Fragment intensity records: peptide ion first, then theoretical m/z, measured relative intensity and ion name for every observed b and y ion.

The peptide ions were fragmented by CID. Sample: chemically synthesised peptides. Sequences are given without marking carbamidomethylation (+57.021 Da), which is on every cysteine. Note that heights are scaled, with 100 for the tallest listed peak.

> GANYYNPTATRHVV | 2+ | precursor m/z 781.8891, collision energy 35
<mz>243.109</mz><i>1</i> [b3+]
<mz>354.214</mz><i>2</i> [y3+]
<mz>406.172</mz><i>5</i> [b4+]
<mz>440.754</mz><i>4</i> [y8++]
<mz>497.775</mz><i>1</i> [y9++]
<mz>510.315</mz><i>6</i> [y4+]
<mz>569.235</mz><i>7</i> [b5+]
<mz>579.307</mz><i>4</i> [y10++]
<mz>605.286</mz><i>1</i> [b11++]
<mz>611.362</mz><i>13</i> [y5+]
<mz>660.838</mz><i>6</i> [y11++]
<mz>673.815</mz><i>33</i> [b12++]
<mz>682.399</mz><i>9</i> [y6+]
<mz>683.278</mz><i>8</i> [b6+]
<mz>717.860</mz><i>12</i> [y12++]
<mz>723.350</mz><i>100</i> [b13++]
<mz>753.378</mz><i>3</i> [y13++]
<mz>880.500</mz><i>64</i> [y8+]
<mz>881.379</mz><i>24</i> [b8+]
<mz>952.416</mz><i>4</i> [b9+]
<mz>994.543</mz><i>33</i> [y9+]
<mz>1053.464</mz><i>1</i> [b10+]
<mz>1157.606</mz><i>14</i> [y10+]
<mz>1209.565</mz><i>7</i> [b11+]
<mz>1320.670</mz><i>1</i> [y11+]
<mz>1346.624</mz><i>2</i> [b12+]

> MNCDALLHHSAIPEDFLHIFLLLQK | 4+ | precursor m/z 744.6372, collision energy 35
<mz>246.091</mz><i>4</i> [b2+]
<mz>251.173</mz><i>2</i> [y4++]
<mz>275.171</mz><i>3</i> [y2+]
<mz>337.883</mz><i>1</i> [y8+++]
<mz>364.829</mz><i>1</i> [b9+++]
<mz>375.578</mz><i>3</i> [y9+++]
<mz>381.250</mz><i>2</i> [y6++]
<mz>388.255</mz><i>6</i> [y3+]
<mz>406.121</mz><i>3</i> [b3+]
<mz>417.518</mz><i>2</i> [b11+++]
<mz>455.213</mz><i>2</i> [b12+++]
<mz>462.943</mz><i>2</i> [y11+++]
<mz>478.210</mz><i>2</i> [b8++]
<mz>487.564</mz><i>3</i> [b13+++]
<mz>501.340</mz><i>5</i> [y4+]
<mz>506.321</mz><i>13</i> [y8++]
<mz>521.148</mz><i>3</i> [b4+]
<mz>530.578</mz><i>4</i> [b14+++]
<mz>538.308</mz><i>5</i> [y13+++]
<mz>562.863</mz><i>4</i> [y9++]
<mz>576.003</mz><i>3</i> [y14+++]
<mz>590.255</mz><i>9</i> [b10++]
<mz>592.185</mz><i>4</i> [b5+]
<mz>614.424</mz><i>12</i> [y5+]
<mz>617.943</mz><i>3</i> [b16+++]
<mz>625.774</mz><i>7</i> [b11++]
<mz>636.397</mz><i>18</i> [y10++]
<mz>655.638</mz><i>11</i> [b17+++]
<mz>674.379</mz><i>20</i> [y17+++]
<mz>682.316</mz><i>22</i> [b12++]
<mz>693.911</mz><i>8</i> [y11++]
<mz>701.324</mz><i>30</i> [b18+++]
<mz>705.269</mz><i>7</i> [b6+]
<mz>730.842</mz><i>15</i> [b13++]
<mz>739.019</mz><i>1</i> [b19+++]
<mz>758.432</mz><i>6</i> [y12++]
<mz>761.492</mz><i>22</i> [y6+]
<mz>795.364</mz><i>12</i> [b14++]
<mz>795.454</mz><i>12</i> [y20+++]
<mz>806.958</mz><i>28</i> [y13++]
<mz>818.354</mz><i>3</i> [b7+]
<mz>825.736</mz><i>12</i> [b21+++]
<mz>852.877</mz><i>20</i> [b15++]
<mz>857.476</mz><i>33</i> [y22+++]
<mz>863.431</mz><i>17</i> [b22+++]
<mz>863.501</mz><i>17</i> [y14++]
<mz>874.576</mz><i>20</i> [y7+]
<mz>899.019</mz><i>8</i> [y15++]
<mz>901.126</mz><i>8</i> [b23+++]
<mz>910.819</mz><i>100</i> [y23+++]
<mz>926.411</mz><i>9</i> [b16++]
<mz>942.535</mz><i>18</i> [y16++]
<mz>943.812</mz><i>10</i> [b24+++]
<mz>948.834</mz><i>57</i> [y24+++]
<mz>955.412</mz><i>4</i> [b8+]
<mz>982.953</mz><i>14</i> [b17++]
<mz>1011.635</mz><i>24</i> [y8+]
<mz>1051.483</mz><i>7</i> [b18++]
<mz>1079.594</mz><i>5</i> [y18++]
<mz>1092.471</mz><i>2</i> [b9+]
<mz>1124.719</mz><i>1</i> [y9+]
<mz>1136.136</mz><i>3</i> [y19++]
<mz>1179.503</mz><i>2</i> [b10+]
<mz>1181.559</mz><i>1</i> [b20++]
<mz>1192.678</mz><i>2</i> [y20++]
<mz>1238.101</mz><i>3</i> [b21++]
<mz>1250.541</mz><i>1</i> [b11+]
<mz>1271.787</mz><i>1</i> [y10+]
<mz>1285.710</mz><i>2</i> [y22++]
<mz>1294.643</mz><i>3</i> [b22++]
<mz>1351.185</mz><i>1</i> [b23++]
<mz>1363.625</mz><i>3</i> [b12+]
<mz>1365.725</mz><i>1</i> [y23++]
<mz>1386.814</mz><i>1</i> [y11+]
<mz>1460.677</mz><i>1</i> [b13+]
<mz>1612.910</mz><i>2</i> [y13+]
<mz>1725.994</mz><i>1</i> [y14+]
<mz>1884.063</mz><i>1</i> [y16+]

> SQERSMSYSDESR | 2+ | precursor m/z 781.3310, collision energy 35
<mz>262.151</mz><i>31</i> [y2+]
<mz>345.140</mz><i>1</i> [b3+]
<mz>378.662</mz><i>1</i> [y6++]
<mz>391.194</mz><i>43</i> [y3+]
<mz>422.178</mz><i>1</i> [y7++]
<mz>485.208</mz><i>1</i> [b8++]
<mz>501.242</mz><i>6</i> [b4+]
<mz>506.221</mz><i>2</i> [y4+]
<mz>528.724</mz><i>1</i> [b9++]
<mz>531.214</mz><i>1</i> [y9++]
<mz>588.274</mz><i>2</i> [b5+]
<mz>593.253</mz><i>12</i> [y5+]
<mz>609.264</mz><i>27</i> [y10++]
<mz>650.759</mz><i>2</i> [b11++]
<mz>673.786</mz><i>13</i> [y11++]
<mz>694.275</mz><i>2</i> [b12++]
<mz>719.314</mz><i>5</i> [b6+]
<mz>737.815</mz><i>8</i> [y12++]
<mz>756.316</mz><i>12</i> [y6+]
<mz>806.346</mz><i>5</i> [b7+]
<mz>843.348</mz><i>14</i> [y7+]
<mz>969.409</mz><i>9</i> [b8+]
<mz>974.388</mz><i>9</i> [y8+]
<mz>1056.442</mz><i>5</i> [b9+]
<mz>1061.420</mz><i>24</i> [y9+]
<mz>1171.468</mz><i>100</i> [b10+]
<mz>1300.511</mz><i>58</i> [b11+]
<mz>1346.564</mz><i>4</i> [y11+]
<mz>1387.543</mz><i>6</i> [b12+]